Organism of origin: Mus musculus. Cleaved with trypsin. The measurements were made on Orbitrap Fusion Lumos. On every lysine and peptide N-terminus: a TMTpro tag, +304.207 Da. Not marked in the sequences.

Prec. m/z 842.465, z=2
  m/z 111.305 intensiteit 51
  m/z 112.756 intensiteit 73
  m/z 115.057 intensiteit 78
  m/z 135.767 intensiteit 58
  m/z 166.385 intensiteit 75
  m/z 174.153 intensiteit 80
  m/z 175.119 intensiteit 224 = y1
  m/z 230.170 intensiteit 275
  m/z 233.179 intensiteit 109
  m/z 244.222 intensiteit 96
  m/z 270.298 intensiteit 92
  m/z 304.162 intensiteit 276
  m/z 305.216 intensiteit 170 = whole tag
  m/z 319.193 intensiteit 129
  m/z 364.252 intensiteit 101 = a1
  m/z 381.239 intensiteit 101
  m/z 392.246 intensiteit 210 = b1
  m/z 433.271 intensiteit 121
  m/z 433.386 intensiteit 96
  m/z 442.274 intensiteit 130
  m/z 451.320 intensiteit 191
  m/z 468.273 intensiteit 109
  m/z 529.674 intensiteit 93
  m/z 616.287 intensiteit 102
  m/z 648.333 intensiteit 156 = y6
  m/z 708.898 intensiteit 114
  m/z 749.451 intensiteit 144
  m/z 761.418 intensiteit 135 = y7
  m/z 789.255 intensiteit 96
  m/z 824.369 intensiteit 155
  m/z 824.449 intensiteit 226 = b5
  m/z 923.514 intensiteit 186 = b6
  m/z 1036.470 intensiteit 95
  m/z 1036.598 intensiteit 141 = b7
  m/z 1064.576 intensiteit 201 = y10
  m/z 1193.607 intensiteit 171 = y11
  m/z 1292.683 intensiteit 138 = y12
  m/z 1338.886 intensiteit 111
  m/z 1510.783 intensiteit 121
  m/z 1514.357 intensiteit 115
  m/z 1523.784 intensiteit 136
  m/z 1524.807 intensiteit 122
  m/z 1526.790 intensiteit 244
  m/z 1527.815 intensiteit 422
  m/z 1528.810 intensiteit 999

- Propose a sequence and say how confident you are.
  - SVEGFVLPSSTTR 99%

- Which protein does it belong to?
  Phosphorylase b kinase regulatory subunit alpha, skeletal muscle isoform (Phka1, P18826), residues 1104 to 1116.

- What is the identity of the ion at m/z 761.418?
  The peak at m/z 761.418 is y7: the last 7 residues (LPSSTTR), charge 1+.